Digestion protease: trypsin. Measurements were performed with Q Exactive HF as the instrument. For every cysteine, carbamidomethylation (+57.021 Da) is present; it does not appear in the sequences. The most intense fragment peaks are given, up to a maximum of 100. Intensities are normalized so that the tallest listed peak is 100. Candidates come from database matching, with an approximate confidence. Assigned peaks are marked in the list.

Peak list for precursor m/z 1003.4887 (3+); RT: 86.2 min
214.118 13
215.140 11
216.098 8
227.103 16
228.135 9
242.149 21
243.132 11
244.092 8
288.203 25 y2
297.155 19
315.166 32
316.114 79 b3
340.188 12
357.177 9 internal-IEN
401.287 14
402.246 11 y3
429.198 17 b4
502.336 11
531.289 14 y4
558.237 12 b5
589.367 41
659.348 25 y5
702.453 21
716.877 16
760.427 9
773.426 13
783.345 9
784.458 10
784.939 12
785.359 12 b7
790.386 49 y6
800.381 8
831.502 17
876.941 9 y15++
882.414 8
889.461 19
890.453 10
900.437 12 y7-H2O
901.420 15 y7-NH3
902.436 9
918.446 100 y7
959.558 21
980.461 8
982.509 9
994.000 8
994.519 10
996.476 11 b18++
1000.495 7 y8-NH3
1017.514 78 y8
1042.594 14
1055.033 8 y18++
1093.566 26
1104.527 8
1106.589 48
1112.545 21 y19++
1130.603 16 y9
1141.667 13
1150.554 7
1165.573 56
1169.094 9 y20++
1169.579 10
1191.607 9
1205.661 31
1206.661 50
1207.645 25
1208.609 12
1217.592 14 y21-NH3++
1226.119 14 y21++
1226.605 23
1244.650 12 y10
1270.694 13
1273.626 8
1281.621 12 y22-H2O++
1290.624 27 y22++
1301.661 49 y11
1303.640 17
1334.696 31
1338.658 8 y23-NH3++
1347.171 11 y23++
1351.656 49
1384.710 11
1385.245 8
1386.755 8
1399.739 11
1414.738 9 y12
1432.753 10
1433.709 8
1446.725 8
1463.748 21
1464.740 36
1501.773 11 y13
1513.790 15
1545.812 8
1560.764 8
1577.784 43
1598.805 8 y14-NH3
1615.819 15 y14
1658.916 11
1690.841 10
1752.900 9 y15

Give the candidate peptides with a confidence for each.
DAEIENLDNELHNSIGNLVQMQENLR
ID confidence: very high
Looks chimeric with: VNTLNEEVM[+15.9949]QEISTILR [z=2] - b2 214.12, b3 315.17, y3 401.29, y4 502.34, y5 589.37, y6 702.45, b7 800.38, y8 959.56, y9 1106.59, y10 1205.66, y11 1334.70, y12 1463.75, y13 1577.78